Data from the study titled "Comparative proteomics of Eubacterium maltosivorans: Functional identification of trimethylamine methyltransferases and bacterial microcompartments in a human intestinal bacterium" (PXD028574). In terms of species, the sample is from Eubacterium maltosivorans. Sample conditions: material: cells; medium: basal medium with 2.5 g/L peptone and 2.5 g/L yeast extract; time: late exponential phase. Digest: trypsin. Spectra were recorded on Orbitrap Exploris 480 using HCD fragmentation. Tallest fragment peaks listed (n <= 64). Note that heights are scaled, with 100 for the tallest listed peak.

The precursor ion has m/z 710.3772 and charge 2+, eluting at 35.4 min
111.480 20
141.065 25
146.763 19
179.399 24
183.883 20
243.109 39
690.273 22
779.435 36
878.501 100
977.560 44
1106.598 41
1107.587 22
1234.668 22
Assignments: y7 = 779.435 | y8 +V = 878.501 | y9 +V = 977.560 | y10 +E = 1106.598 | y12 +GA = 1234.668 | b3 +ANG = 243.109
Putative IDs:
  ANGAEVVDVLTGFK (fairly confident)
Mods: none; Intensity explained: 65%; Order taken from the database: A1-N2, D8-K14